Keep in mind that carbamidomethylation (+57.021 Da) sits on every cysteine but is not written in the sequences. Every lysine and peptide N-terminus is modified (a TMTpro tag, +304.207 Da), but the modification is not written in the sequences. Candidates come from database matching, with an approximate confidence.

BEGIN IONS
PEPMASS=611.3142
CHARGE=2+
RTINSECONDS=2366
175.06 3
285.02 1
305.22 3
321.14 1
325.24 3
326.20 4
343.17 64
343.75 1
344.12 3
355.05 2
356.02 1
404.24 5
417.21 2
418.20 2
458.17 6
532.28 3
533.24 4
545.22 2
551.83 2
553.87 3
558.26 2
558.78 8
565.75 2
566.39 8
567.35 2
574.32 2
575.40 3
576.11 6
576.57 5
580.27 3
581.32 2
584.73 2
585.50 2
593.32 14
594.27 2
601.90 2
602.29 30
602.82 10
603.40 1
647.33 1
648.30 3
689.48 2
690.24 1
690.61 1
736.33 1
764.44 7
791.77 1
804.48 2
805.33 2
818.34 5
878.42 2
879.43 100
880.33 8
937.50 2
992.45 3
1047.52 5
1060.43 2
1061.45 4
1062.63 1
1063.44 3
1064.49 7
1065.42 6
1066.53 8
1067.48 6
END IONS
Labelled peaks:
175.06: y1
325.24: y3-H2O
326.20: y3-NH3
343.17: y3
404.24: b1
458.17: y4
602.29: prec-H2O^2
764.44: b4
818.34: y7
879.43: b5
880.33: b5+i
1047.52: b7
Candidate: VCAEDPAR
Reliability: 90%
Molecular formula: C44[13C]7H85N13[15N]2O17S
Calculated monoisotopic mass: 1220.6144 Da
Error: -0.5 ppm
Explained intensity: 59%
Bonds covered: 4 of 7
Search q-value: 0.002
Order not fixed by the main ion series: C2-E4, P6-A7

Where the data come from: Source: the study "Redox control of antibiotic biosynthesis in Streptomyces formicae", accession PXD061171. Sample origin: Streptomyces formicae. Recorded for this sample: material: whole-cell biomass; medium: SFM agar; time: 5 days growth. Peptides were generated by digestion with trypsin. Instrument: Orbitrap Eclipse, CID. Expect fragment mass errors of up to 0.5 m/z.